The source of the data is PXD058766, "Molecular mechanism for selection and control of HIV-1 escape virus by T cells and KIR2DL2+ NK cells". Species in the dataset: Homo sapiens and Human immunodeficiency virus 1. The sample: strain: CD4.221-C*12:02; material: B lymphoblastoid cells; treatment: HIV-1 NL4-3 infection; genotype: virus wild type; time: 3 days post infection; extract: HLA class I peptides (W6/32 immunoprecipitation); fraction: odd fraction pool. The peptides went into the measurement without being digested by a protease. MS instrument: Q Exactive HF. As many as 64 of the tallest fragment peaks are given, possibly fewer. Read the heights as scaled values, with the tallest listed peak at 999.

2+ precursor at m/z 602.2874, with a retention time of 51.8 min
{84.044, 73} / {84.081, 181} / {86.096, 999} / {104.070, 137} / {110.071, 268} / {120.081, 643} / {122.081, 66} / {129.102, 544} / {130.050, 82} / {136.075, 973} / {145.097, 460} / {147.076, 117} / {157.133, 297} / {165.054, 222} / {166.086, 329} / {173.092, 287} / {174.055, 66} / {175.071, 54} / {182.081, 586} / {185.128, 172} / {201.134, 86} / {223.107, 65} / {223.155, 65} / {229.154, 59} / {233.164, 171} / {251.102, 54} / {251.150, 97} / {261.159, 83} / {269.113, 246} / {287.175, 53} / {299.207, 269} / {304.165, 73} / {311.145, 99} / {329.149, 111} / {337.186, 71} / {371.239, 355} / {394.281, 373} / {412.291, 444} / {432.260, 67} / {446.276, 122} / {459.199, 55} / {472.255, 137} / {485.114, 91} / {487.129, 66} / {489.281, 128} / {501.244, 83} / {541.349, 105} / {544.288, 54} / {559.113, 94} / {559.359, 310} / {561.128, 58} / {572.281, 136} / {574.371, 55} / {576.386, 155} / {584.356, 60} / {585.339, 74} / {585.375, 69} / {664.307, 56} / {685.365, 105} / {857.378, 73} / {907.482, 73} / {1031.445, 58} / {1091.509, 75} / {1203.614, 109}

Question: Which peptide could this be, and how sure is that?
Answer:
- IAYSHIYSSY | very high

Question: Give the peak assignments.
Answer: 182.081 = y1 +Y, 269.113 = y2 +S, 185.128 = b2 +IA, 572.281 = b5 +YSH, 685.365 = b6 +I, 251.102 = y2-H2O, 157.133 = a2, 544.288 = a5, 459.199 = int AYSH, 501.244 = int YSHI, 86.096 = immonium L/I, 110.071 = immonium H, 136.075 = immonium Y

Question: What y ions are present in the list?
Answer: y1 and y2.

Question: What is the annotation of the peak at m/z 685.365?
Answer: For m/z 685.365, the assignment is b6: the first 6 residues (IAYSHI), charge 1+.

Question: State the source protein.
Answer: Cytoplasmic FMR1-interacting protein 2 (CYFIP2, Q96F07, Homo sapiens), residues 920 to 929.

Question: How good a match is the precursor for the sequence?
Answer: The m/z should be 602.2877 in theory, so the error is -0.4 ppm.